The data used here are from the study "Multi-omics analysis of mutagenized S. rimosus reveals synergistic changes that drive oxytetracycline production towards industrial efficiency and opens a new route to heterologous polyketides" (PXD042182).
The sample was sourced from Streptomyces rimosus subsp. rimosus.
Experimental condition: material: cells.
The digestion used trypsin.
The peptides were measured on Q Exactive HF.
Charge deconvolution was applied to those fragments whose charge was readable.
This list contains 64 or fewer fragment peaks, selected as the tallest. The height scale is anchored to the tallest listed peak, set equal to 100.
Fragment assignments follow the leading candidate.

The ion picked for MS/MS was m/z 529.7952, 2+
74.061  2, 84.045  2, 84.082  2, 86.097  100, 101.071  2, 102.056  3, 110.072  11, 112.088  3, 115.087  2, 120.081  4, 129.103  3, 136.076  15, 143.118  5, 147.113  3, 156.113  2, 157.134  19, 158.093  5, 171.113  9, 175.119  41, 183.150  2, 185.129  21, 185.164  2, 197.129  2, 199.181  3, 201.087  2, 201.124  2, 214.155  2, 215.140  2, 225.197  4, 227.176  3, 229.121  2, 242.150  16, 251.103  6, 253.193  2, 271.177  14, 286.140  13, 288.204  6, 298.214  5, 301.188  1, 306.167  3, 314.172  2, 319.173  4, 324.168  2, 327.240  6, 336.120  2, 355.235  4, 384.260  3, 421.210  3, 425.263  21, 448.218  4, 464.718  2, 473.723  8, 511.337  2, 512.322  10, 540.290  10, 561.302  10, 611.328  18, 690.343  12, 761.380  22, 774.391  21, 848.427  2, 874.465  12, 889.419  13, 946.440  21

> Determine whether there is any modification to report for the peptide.
No, none.

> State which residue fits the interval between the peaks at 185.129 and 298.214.
The residue mass of leucine or isoleucine (L/I) is 113.084, which matches the gap of 113.085.

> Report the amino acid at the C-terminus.
It is arginine (R).

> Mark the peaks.
175.119,y1
319.173,y3
448.218,y4
561.302,y5
690.343,y6
761.380,y7
874.465,y8
185.129,b2
298.214,b3
158.093,y1-NH3
157.134,a2
199.181,int LL-CO
201.087,int AE
227.176,int LL
314.172,int LAE
84.045,imm E-H2O
86.097,imm L/I
102.056,imm E
112.088,imm R-NH3

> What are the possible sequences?
ALLAELESGR
Certainty: 0.99

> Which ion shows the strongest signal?
Identity of m/z 86.097: imm L/I - the immonium ion of leucine or isoleucine.

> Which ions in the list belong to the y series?
y1, y3, y4, y5, y6, y7 and y8.

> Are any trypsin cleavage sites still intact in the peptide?
No missed sites.

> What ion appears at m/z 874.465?
mz=874.465; ion=y8; description=the last 8 residues (LAELESGR), charge 1+